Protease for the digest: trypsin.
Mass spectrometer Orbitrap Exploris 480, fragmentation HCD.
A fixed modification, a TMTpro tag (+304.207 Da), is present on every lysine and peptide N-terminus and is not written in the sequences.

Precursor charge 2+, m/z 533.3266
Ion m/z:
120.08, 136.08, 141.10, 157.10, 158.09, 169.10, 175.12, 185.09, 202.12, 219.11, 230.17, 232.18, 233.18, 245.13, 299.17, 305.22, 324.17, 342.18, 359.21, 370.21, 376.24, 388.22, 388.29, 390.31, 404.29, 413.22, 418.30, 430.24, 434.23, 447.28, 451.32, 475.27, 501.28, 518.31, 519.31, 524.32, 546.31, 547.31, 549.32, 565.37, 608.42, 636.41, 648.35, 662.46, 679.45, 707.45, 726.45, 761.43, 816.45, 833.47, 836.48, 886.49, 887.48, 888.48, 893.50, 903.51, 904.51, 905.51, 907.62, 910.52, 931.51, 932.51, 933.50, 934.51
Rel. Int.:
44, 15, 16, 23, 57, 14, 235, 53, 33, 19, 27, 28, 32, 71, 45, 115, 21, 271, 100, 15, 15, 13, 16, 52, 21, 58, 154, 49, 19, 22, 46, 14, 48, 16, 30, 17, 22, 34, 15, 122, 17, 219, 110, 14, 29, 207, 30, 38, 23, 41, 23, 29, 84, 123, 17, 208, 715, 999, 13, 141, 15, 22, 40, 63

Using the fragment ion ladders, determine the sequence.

The precursor sits at m/z 533.3266 with charge 2+, so the neutral mass is 1064.639 Da.

y series | from C-terminus | start H2O + H+ (19.018):
y1 175.12: +156.10 = R
y3 359.21: +184.09 = tentatively P + S, order unknown
y4 430.24: +71.03 = A
y5 501.28: +71.04 = A
y6 648.35: +147.07 = F
Beyond the last y ion, up to the whole peptide (MH+): 417.30 = L/I with the terminal +304.21

b series read N-terminus first; origin at a proton (1.007):
b1 418.30: +417.29 = L/I with the terminal +304.21
b2 565.37: +147.07 = F
b3 636.41: +71.04 = A
b4 707.45: +71.04 = A
Gap between the last b ion and the whole peptide (MH+, less water): 340.19 = a gap (residues unknown)

The steps fix LFAA[gap 184.09]R, where a mass stands for residues that they leave open. L is written for L/I.

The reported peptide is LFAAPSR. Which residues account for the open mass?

184.09 = PS (calculated 184.085)
Calculated mass 1064.630 Da; observed 1064.639 Da.

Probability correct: 0.99
Identified fragments: 120.08 is F immonium; 158.09 is y1-NH3; 175.12 is y1; 245.13 is y2-NH3; 305.22 is whole tag; 342.18 is y3-NH3; 359.21 is y3; 390.31 is a1; 413.22 is y4-NH3; 418.30 is b1; 430.24 is y4; 501.28 is y5; 524.32 is p-H2O²⁺; 565.37 is b2; 608.42 is a3; 636.41 is b3; 648.35 is y6; 679.45 is a4; 707.45 is b4